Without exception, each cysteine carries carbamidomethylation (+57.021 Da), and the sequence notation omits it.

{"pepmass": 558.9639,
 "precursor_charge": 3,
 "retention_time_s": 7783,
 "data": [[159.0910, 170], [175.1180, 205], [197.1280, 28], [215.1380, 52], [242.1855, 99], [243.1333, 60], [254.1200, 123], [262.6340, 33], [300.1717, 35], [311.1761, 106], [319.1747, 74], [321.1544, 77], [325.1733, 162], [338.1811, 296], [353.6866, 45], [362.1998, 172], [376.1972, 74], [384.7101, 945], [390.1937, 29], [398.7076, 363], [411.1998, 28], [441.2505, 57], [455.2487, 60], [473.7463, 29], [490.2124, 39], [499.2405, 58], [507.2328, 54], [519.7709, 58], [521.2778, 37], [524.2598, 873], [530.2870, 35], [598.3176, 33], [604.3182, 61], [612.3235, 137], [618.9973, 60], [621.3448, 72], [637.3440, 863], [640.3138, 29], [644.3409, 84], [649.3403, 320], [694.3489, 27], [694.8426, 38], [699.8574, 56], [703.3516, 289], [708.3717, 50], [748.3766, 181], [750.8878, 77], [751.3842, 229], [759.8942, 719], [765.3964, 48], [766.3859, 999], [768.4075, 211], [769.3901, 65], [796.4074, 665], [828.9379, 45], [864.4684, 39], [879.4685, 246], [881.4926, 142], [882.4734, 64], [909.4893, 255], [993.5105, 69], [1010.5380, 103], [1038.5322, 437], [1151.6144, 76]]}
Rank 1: unidentified

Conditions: Origin (species): Arabidopsis thaliana. Cleavage enzyme: trypsin.